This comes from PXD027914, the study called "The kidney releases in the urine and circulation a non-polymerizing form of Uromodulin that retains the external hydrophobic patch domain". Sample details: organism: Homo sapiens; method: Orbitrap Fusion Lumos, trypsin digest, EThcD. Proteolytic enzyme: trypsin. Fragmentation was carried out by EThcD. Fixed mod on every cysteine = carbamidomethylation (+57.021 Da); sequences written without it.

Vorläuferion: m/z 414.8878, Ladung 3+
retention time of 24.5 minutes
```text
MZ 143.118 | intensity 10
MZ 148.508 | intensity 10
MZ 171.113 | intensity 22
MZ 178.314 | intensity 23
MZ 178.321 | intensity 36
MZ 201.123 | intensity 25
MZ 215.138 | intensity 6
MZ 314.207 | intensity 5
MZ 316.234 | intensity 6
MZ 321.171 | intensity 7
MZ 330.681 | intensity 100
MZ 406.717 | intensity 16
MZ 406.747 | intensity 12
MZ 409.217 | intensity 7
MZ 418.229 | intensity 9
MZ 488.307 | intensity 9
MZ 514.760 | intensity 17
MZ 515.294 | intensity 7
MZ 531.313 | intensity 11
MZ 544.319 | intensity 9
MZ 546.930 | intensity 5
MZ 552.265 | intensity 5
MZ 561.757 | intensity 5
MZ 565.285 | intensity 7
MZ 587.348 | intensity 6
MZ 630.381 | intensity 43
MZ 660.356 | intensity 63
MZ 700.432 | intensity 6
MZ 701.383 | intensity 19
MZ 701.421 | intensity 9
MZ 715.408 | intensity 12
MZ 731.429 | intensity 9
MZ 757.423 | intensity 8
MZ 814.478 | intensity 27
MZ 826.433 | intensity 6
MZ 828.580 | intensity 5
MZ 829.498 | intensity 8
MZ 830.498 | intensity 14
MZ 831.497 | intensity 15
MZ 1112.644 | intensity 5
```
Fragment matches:
b_2 215.138
c_4 418.229
y_9²⁺ 514.760
y_10²⁺ 565.285
z_7 826.433
Suggested sequence: LTGEHAPYNLK, probable
Mods: none
Matched intensity: 7%
Backbone bonds with an ion: 3 of 10
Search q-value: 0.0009
Precursor neutral mass: 1241.642 Da
Stretches of unproven order: G3-E4, H5-K11